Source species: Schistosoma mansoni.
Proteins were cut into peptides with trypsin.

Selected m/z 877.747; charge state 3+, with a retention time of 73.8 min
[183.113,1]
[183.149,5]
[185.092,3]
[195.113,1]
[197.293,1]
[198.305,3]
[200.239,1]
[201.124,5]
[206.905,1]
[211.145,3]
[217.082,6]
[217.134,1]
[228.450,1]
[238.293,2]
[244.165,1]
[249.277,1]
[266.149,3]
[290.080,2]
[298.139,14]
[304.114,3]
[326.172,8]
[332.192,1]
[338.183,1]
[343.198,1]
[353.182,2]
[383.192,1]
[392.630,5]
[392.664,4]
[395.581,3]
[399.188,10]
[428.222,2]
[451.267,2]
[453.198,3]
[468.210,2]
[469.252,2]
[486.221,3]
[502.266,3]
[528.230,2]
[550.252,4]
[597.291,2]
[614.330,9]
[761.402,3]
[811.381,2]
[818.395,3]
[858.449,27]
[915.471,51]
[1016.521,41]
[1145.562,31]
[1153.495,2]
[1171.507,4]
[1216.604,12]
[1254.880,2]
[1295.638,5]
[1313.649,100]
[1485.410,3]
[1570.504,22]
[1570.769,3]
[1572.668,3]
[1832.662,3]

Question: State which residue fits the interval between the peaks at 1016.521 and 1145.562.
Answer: Difference 129.041, in line with glutamate (E) (residue mass 129.043).

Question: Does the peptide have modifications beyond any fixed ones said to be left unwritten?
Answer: None.

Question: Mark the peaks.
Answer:
y_2 338.183
y_3 451.267
y_4 614.330
y_5 761.402
y_6 858.449
y_7 915.471
y_8 1016.521
y_9 1145.562
y_10 1216.604
y_11 1313.649
b_2 217.082
b_3 304.114
b_12 1171.507
y_11-H2O 1295.638
b_12-H2O 1153.495
int PI-CO 183.149
int SP 185.092
int PI 211.145
int PAE 298.139
int PID 326.172
int PIDG 383.192
int PSVD 399.188
int PSVDS 486.221

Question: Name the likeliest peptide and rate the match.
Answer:
* TDSPSVDSPIDGFPAETGPFYLYR [confident]

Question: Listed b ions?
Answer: b2, b3 and b12.

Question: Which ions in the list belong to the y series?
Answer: y2, y3, y4, y5, y6, y7, y8, y9, y10 and y11.

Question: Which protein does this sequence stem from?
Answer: Hepatopoietin-A (A0A3Q0KP79), residues 1318 to 1341.

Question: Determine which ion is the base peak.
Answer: m/z 1313.649: y_11, the last 11 residues (PAETGPFYLYR), charge 1+.